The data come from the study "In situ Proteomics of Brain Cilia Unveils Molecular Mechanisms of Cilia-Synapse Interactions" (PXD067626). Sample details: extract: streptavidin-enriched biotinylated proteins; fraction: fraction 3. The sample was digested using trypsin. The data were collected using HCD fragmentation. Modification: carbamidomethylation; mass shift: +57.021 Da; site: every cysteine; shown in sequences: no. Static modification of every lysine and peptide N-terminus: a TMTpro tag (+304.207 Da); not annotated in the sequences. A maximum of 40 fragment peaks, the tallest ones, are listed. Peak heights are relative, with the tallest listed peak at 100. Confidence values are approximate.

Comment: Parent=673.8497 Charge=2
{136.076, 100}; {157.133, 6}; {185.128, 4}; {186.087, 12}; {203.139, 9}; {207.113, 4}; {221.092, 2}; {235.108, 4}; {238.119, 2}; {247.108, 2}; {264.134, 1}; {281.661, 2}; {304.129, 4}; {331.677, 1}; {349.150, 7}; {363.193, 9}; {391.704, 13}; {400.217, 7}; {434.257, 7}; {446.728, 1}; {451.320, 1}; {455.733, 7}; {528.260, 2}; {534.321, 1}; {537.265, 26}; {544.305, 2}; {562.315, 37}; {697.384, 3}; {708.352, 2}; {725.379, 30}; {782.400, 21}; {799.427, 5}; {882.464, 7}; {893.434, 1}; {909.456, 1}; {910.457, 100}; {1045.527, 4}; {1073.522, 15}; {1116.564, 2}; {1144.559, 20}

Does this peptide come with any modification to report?
No modification to report.

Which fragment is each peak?
* 910.46 = b5
* 136.08 = Y immonium
* 562.32 = b2
* 725.38 = b3
* 782.40 = b4
* 1144.56 = b7
* 1073.52 = b6
* 186.09 = int(GQ)
* 203.14 = y2
* 434.26 = b1
* 882.46 = a5
* 349.15 = int(QYG)
* 235.11 = int(YA)
* 185.13 = y2-H2O
* 207.11 = int(YA-CO)
* 1045.53 = a6
* 697.38 = a3
* 708.35 = b3-NH3
* 1116.56 = a7
* 221.09 = int(YG)
* 544.31 = b2-H2O
* 534.32 = a2
* 893.43 = b5-NH3

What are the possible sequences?
EQYGQYALA
Certainty: 99%
Runners-up: none

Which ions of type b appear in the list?
b1, b2, b3, b4, b5, b6 and b7.

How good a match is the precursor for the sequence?
The mass error is +0.7 ppm, as the calculated m/z is 673.8492.

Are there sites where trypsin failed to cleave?
Missed sites: 0.

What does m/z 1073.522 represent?
At m/z 1073.522: b6, corresponding to the first 6 residues (EQYGQY), charge 1+.